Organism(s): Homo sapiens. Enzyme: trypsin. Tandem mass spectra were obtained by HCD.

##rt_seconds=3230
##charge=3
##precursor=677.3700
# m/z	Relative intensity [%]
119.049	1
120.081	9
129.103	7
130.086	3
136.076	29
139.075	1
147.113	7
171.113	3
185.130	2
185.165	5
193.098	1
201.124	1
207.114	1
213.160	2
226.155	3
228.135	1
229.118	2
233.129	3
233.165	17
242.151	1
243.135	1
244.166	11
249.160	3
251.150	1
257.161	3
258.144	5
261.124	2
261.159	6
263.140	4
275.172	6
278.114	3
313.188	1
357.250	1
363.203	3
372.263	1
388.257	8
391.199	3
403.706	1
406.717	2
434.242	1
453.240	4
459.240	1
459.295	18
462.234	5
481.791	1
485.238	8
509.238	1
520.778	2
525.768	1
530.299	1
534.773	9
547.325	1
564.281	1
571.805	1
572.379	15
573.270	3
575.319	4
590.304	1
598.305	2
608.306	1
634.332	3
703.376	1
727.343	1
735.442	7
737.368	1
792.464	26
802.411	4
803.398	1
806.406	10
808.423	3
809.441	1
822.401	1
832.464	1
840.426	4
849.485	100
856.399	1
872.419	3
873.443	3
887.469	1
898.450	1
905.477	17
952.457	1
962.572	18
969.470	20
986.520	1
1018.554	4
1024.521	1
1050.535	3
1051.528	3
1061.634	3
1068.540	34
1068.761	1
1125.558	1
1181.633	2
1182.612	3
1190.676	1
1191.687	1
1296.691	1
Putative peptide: YPTVHEIEVIGGYLALQK
How sure: 99%
Modified residues: none
Molecular formula: C95H148N22O27
Calculated mass: 2029.0884 Da
Error: -0.1 ppm
Backbone bonds with an ion: 14 of 17
Protein: Taperin (TPRN, Q4KMQ1)
Residues: 546-563
Species: Homo sapiens
Neutral mass: 2029.088 Da
Order not fixed by the main ion series: Y1-P2, T3-H5
Fragment annotation: 147.113 [y1+], 275.172 [y2+], 388.257 [y3+], 459.295 [y4+], 572.379 [y5+], 735.442 [y6+], 792.464 [y7+], 849.485 [y8+], 962.572 [y9+], 481.791 [y9++], 1061.634 [y10+], 1190.676 [y11+], 261.124 [b2+], 598.305 [b5+], 727.343 [b6+], 840.426 [b7+], 969.470 [b8+], 485.238 [b8++], 1068.540 [b9+], 534.773 [b9++], 1181.633 [b10+], 129.103 [y1-H2O+], 130.086 [y1-NH3+], 257.161 [y2-H2O+], 258.144 [y2-NH3+], 832.464 [y8-NH3+], 1050.535 [b9-H2O+], 525.768 [b9-H2O++], 233.129 [a2+], 171.113 [int. IG], 185.130 [int. LA], 185.165 [int. VI-CO], 201.124 [int. TV], 213.160 [int. VI], 228.135 [int. IGG], 229.118 [int. EV], 242.151 [int. LQ], 243.135 [int. EI], 278.114 [int. GGY], 313.188 [int. ALQ], 391.199 [int. IGGY], 509.238 [int. HEIE], 564.281 [int. PTVHE], 136.076 [imm Y], 1191.687 [y11+ iso1]